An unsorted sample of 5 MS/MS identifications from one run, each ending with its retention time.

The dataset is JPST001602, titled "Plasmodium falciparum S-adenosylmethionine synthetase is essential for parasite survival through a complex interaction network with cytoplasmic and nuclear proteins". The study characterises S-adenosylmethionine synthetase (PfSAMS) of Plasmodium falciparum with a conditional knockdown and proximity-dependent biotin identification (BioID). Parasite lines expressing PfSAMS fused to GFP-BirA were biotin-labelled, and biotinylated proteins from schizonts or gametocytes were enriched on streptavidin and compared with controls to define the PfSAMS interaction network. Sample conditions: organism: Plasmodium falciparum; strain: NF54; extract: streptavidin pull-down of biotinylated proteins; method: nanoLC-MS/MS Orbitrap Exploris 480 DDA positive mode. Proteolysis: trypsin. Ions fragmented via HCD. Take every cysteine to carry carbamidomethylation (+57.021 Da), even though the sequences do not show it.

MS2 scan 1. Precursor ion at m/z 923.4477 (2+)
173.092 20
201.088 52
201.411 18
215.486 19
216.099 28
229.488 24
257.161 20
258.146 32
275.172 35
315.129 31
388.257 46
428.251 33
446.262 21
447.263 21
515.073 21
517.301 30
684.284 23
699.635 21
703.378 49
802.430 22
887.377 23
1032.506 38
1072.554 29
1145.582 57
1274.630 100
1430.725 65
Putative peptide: AENTGVELDDVWELQK - high
Annotated peaks: a2 173.092, b2 201.088, internal-NT 216.099, y2-H2O 257.161, y2-NH3 258.146, y2 275.172, b3 315.129, y3 388.257, y4 517.301, b7-NH3 684.284, y5 703.378, y8 1032.506, y9 1145.582, y10 1274.630, y12 1430.725
Elution time: 33.9 minutes

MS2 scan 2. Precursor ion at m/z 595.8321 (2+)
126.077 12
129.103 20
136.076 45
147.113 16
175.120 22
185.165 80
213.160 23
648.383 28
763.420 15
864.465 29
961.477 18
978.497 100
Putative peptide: IVNTDNFLVR - high
Annotated peaks: y1 175.120, a2 185.165, b2 213.160, y5 648.383, y6 763.420, y7 864.465, y8-NH3 961.477, y8 978.497
Elution time: 29.0 minutes

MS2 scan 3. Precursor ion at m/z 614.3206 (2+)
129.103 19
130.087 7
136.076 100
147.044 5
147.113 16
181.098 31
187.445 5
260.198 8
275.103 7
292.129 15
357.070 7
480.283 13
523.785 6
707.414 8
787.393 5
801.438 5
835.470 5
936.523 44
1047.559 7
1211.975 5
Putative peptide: YQTQNLGYIK - fairly high
Annotated peaks: y1-H2O 129.103, y1-NH3 130.087, immonium Y 136.076, y1 147.113, y2 260.198, b2-NH3 275.103, b2 292.129, y4 480.283, y9-H2O²⁺ 523.785, y6 707.414, y7 835.470, y8 936.523, y9-NH3 1047.559
Elution time: 23.0 minutes

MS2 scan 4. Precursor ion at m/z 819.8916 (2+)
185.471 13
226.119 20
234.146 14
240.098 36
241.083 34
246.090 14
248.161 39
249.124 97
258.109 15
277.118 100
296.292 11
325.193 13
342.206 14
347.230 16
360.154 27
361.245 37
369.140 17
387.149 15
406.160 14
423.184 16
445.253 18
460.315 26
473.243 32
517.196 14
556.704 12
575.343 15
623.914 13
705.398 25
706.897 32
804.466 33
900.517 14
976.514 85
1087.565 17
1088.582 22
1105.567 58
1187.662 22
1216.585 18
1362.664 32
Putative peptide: FEEQEGDVNMVLTK - high
Annotated peaks: internal-EQ-H2O 240.098, internal-NM 246.090, y2 248.161, a2 249.124, internal-EQ 258.109, b2 277.118, y3 361.245, internal-EEQ-H2O 369.140, internal-EEQ 387.149, b3 406.160, y4 460.315, b4-NH3 517.196, y6 705.398, y7 804.466, y9 976.514, y10 1105.567, y11-NH3 1216.585, y12 1362.664
Elution time: 27.3 minutes

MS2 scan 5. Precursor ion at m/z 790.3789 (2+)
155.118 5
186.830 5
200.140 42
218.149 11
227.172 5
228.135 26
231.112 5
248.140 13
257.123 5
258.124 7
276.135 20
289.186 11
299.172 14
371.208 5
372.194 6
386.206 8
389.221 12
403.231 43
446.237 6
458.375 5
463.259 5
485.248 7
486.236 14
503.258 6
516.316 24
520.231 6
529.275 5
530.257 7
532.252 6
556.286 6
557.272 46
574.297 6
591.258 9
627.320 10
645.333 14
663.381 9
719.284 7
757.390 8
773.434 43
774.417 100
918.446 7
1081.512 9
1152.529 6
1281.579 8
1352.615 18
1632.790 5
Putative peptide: NIAEAYDVLADEEK - high
Annotated peaks: a2 200.140, b2 228.135, b3 299.172, y4 520.231, y9-H2O²⁺ 532.252, y5 591.258, y8 918.446, y9 1081.512, y10 1152.529, y11 1281.579, y12 1352.615
Elution time: 30.8 minutes